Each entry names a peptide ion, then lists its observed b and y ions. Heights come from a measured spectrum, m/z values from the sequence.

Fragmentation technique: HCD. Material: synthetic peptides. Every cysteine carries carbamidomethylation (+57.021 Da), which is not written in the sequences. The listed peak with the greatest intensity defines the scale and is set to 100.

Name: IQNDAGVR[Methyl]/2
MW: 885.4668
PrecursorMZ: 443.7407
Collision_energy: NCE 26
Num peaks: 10
189.135 7 y1
242.150 30 b2
288.203 2 y2
345.224 13 y3
356.193 2 b3
387.199 13 y7²⁺
416.262 17 y4
471.220 1 b4
531.289 13 y5
645.331 100 y6

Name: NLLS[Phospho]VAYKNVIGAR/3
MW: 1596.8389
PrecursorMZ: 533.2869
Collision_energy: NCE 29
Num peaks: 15
175.119 18 y1
228.134 99 b2
303.178 71 y3
341.218 25 b3
379.238 22 y7²⁺
416.262 100 y4
460.769 40 y8²⁺
496.288 63 y9²⁺
515.330 41 y5
545.822 21 y10²⁺
629.373 71 y6
742.405 13 y13²⁺
757.468 42 y7
920.531 27 y8
991.568 13 y9

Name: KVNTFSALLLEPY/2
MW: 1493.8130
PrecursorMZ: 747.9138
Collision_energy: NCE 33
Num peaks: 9
182.081 9 y1
279.134 100 y2
431.245 1 b8²⁺
590.330 1 b5
748.399 5 b7
861.483 7 b8
974.567 6 b9
1087.651 3 b10
1216.694 4 b11